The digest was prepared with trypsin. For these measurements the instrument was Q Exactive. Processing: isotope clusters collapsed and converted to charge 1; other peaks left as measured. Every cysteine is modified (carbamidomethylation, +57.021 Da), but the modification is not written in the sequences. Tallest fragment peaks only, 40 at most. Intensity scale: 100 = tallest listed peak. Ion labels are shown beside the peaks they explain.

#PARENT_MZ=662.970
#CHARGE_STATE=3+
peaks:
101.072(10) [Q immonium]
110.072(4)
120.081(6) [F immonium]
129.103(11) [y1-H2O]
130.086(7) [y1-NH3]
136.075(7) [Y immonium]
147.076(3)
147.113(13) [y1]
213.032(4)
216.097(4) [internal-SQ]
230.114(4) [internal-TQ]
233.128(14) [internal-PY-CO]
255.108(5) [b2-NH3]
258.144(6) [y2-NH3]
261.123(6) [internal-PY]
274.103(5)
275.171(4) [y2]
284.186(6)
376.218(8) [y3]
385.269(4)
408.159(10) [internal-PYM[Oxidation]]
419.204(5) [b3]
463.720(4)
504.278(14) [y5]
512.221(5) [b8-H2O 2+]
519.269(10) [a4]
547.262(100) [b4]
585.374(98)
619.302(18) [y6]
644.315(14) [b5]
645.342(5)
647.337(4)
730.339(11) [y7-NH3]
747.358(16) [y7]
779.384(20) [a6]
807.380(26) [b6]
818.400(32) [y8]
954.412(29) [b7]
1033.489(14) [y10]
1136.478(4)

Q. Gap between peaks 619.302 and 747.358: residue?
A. Difference 128.056, in line with glutamine (Q) (residue mass 128.059).

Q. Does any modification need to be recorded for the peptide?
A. Yes, it bears oxidation on M7.

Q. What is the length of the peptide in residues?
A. It contains 17 residues.

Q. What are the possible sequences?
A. DRFQPYM[Oxidation]SQAQDGATQK, firm